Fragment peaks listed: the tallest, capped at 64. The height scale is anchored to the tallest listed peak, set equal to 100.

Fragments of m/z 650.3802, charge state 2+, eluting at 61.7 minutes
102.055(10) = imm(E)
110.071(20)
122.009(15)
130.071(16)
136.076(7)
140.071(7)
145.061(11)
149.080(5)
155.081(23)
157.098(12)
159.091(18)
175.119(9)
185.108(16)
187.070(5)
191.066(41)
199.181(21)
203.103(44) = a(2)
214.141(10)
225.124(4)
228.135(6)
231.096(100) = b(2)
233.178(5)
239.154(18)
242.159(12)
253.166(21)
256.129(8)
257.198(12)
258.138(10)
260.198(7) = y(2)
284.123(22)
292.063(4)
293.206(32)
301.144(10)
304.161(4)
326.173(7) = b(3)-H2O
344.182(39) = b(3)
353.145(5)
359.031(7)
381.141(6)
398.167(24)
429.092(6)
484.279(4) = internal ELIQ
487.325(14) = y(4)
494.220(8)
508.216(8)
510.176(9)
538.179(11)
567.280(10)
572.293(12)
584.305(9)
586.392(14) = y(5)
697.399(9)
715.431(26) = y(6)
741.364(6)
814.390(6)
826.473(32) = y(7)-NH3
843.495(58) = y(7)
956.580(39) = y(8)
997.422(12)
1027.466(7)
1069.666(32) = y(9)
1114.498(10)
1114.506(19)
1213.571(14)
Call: TELIQEVNLLK
Reliability: 99%
Next best: none in contention
Chemical formula: C58H102N14O19
Intensity explained: 41%
Observed mass: 1298.746 Da
Order not shown by the fragments: T1-E2, N8-L9, L10-K11

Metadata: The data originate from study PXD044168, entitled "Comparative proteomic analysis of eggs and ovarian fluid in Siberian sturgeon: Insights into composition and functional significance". Source species: Acipenser baerii. Enzymatic digestion was performed using trypsin. Recorded on Orbitrap Exploris 480.